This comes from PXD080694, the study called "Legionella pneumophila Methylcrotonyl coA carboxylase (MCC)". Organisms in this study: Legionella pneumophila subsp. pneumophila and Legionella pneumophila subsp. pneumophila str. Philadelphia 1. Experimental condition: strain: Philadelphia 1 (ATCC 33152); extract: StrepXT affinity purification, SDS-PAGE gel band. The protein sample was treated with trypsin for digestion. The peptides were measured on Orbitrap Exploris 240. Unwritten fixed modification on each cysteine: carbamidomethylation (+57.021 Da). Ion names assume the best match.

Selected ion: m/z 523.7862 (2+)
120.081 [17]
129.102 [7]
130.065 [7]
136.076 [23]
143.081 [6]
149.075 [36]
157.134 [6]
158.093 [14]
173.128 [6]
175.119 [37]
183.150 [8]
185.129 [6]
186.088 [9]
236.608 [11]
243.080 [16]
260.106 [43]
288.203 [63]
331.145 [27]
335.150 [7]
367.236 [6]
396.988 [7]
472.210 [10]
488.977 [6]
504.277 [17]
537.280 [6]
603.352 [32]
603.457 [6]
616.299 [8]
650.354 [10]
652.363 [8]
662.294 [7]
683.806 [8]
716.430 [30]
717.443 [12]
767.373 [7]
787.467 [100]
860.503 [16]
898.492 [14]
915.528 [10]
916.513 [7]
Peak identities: 175.119 = y1, 288.203 = y2, 504.277 = y4, 603.352 = y5, 716.430 = y6, 787.467 = y7, 915.528 = y8, 260.106 = b2, 331.145 = b3, 158.093 = y1-NH3, 898.492 = y8-NH3, 243.080 = b2-NH3, 157.134 = internal-AL-CO, 185.129 = internal-AL
First choice: MQALVTDLR (99%)
Elemental formula: C44H79N13O14S | Monoisotopic mass: 1045.5590 Da | Mass error: -1.1 ppm | Explained intensity: 62% | Backbone bonds with an ion: 7 of 8 | Source protein: Propionyl CoA carboxylase beta subunit (lpg1827, Q5ZUH1) | Position in protein: 22-30 | Taxon: Legionella pneumophila | Observed mass: 1045.558 Da | Specificity: one end was not made by the enzyme